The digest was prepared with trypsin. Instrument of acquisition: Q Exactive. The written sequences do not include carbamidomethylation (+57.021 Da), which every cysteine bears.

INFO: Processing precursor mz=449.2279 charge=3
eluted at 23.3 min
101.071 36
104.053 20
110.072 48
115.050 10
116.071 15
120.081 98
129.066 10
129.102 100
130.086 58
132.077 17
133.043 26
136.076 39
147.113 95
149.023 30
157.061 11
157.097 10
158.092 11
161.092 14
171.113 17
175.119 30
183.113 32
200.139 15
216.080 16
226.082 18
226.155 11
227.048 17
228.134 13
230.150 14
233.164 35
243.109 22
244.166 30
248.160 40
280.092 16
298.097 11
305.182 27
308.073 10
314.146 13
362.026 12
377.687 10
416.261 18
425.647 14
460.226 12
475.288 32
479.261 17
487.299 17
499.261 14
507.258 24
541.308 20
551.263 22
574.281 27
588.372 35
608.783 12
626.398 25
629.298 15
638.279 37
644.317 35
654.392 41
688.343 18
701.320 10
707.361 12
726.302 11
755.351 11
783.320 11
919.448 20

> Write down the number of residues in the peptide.
Number of residues: 11.

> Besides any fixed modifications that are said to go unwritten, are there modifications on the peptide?
No, none to report.

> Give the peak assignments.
{"y1": 147.113, "y2": 248.160, "y4": 507.258, "y5": 644.317, "y7": 919.448, "y7^2": 460.226, "b2": 228.134, "y1-18": 129.102, "y1-17": 130.086, "y2-18": 230.150, "y2-17^2": 116.071, "y5-17^2": 314.146, "y6-17": 755.351, "y6-18^2": 377.687, "y9-17^2": 551.263, "a2": 200.139, "Q immonium": 101.071, "H immonium": 110.072, "F immonium": 120.081, "C(cam) immonium": 133.043}

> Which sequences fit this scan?
LNQAFQHCVTK - very strong